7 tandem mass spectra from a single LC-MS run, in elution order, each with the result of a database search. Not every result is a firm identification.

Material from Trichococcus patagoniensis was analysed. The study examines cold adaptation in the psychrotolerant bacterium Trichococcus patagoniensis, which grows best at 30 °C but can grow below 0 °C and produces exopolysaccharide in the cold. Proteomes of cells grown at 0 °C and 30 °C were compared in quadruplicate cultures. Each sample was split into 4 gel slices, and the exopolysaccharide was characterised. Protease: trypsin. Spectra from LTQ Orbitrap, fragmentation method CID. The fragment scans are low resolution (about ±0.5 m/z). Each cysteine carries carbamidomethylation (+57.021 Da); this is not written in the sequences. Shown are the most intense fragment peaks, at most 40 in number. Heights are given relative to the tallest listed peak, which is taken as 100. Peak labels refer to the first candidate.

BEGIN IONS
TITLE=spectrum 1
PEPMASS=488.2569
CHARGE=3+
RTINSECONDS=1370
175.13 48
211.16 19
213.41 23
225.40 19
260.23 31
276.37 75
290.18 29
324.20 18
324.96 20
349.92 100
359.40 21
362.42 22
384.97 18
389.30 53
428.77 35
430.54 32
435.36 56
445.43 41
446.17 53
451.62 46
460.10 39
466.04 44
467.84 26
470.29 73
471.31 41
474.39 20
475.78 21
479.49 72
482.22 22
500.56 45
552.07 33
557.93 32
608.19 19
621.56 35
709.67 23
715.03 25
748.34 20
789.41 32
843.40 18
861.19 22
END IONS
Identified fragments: none made
First choice: unknown
Neutral mass: 1461.749 Da

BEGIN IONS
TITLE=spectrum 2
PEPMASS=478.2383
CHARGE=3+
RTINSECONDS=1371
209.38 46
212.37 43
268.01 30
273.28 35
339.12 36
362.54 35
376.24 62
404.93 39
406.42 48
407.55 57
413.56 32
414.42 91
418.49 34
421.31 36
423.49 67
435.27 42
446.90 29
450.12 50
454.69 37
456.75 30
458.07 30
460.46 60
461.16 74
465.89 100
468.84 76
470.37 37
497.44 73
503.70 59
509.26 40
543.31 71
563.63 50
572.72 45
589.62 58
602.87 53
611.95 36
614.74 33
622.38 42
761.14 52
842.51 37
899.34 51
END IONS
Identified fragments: none made
First choice: unidentified
Neutral mass: 1431.693 Da

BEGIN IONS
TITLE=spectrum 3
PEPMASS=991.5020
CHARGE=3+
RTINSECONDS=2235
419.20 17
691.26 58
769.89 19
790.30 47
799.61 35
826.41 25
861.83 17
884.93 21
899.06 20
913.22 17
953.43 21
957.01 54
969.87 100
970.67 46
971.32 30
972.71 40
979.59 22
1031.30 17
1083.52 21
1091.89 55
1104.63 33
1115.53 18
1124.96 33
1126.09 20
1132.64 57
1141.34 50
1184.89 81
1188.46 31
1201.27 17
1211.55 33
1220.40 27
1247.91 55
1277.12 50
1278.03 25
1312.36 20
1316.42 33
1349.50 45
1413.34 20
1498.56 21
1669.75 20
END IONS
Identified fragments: b21^2+ at 1184.89, y7 at 691.26, b20-18^2+ at 1132.64, b19^2+ at 1091.89, b20^2+ at 1141.34, y8 at 790.30, b25^2+ at 1349.50, y15^2+ at 799.61, y11 at 1104.63, y24^2+ at 1316.42, b22-18^2+ at 1211.55, b22^2+ at 1220.40, b19-17^2+ or b19-18^2+ at 1083.52, y14 at 1498.56, y17^2+ at 884.93, y4 at 419.20
First choice: QLVYMKNDNVGLVYCASNIVSANGSQK [highly likely, 90%]
Error: +10.4 ppm | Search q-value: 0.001 | Source protein: Glycosyltransferase involved in cell wall biosynthesis (C8U37_10238, A0A2T5IQ25) | Neutral mass: 2971.484 Da | Residues whose order the peaks leave open: Q1-V3, Y4-V10, G11-L12, Y14-A16, S17-I19, G24-S25, Q26-K27

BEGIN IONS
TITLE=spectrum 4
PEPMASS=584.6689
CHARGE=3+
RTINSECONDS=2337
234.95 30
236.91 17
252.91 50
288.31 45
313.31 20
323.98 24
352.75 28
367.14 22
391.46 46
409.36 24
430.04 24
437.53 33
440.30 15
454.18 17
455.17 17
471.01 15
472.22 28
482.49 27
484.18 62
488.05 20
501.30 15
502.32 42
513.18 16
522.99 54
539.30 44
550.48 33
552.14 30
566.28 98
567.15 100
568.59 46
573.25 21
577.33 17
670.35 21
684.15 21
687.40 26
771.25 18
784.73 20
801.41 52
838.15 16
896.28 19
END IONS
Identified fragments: none made
First choice: no reliable match
Neutral mass: 1750.985 Da

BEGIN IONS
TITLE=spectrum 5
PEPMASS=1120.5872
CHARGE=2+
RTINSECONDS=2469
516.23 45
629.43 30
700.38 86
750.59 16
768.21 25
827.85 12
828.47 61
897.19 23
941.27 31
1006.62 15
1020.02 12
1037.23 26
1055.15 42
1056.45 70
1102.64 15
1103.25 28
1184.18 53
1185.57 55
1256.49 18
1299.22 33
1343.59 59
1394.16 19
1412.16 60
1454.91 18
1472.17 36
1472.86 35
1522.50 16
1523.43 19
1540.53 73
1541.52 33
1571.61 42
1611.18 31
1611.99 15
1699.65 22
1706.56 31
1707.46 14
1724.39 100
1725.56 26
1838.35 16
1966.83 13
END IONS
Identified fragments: y6 at 700.38, b14 at 1540.53, y9 at 1056.45, y7 at 828.47, y12 at 1343.59, y10 at 1185.57, b11 at 1184.18, y4 at 516.23, y14 at 1571.61, b10 or y19-18^2+ at 1055.15, y13 at 1472.86, b14 M+1 at 1541.52, b12 at 1299.22, y8 at 941.27, y5 at 629.43, b10-18 at 1037.23, b7 at 768.21, b8 at 897.19, y15 at 1699.65, b14-17 at 1523.43, y11 at 1256.49, b14-18 at 1522.50, y18^2+ at 1006.62, b18 at 1966.83
First choice: IDALQQVESAEDLQALNQVR [almost certain, 99%]
Error: +6.9 ppm | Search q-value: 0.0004 | Source protein: Phenylalanine--tRNA ligase alpha subunit (pheS, A0A2T5IKL1) | Neutral mass: 2239.160 Da | Residues whose order the peaks leave open: I1-D2, A3-Q5, N17-Q18, V19-R20

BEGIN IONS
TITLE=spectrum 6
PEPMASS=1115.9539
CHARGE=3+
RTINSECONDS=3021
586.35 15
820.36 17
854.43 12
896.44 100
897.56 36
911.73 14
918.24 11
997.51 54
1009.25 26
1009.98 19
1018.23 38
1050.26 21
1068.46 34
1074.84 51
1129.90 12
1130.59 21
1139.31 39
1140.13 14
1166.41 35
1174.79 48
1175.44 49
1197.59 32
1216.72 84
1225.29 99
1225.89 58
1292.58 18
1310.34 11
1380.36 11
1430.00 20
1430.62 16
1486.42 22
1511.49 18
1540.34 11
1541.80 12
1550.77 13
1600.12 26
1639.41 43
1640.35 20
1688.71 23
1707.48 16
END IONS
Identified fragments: y8 at 896.44, b23^2+ at 1225.29, b23-18^2+ at 1216.72, y9 at 997.51, b20^2+ at 1074.84, b22^2+ at 1175.44, b21^2+ at 1139.31, b19^2+ at 1018.23, y8 M+1 at 897.56, y10 at 1068.46, y11 at 1197.59, b30^2+ or y30-18^2+ at 1600.12, b21-18^2+ at 1130.59, b27^2+ at 1430.00, b19-17^2+ or b19-18^2+ at 1009.98, y12-18 at 1292.58, b15^2+ at 820.36, y5 at 586.35, b29^2+ or y29-18^2+ at 1550.77, y16^2+ at 854.43, b29-18^2+ at 1541.80, b17^2+ at 918.24
First choice: KVGM[+15.9949]TQFFTANGELVPVTVIEATPNVVLQVK [highly likely, 90%]
Error: +10.3 ppm | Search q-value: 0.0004 | Source protein: Large ribosomal subunit protein uL3 (rplC, A0A2T5IPA3) | Neutral mass: 3344.840 Da | Residues whose order the peaks leave open: K1-V15, P16-V17, T18-V19, P24-V26, L28-K31

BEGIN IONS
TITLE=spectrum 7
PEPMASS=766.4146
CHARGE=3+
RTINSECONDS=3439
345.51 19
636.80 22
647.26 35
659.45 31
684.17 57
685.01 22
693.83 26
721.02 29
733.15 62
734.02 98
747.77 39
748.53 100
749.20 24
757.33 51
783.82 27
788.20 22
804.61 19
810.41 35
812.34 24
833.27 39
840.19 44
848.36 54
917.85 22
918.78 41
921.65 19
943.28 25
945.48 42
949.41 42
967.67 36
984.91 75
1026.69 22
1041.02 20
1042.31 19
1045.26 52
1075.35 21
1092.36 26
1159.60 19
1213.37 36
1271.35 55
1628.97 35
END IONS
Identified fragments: none made
First choice: no peptide assigned
Neutral mass: 2296.222 Da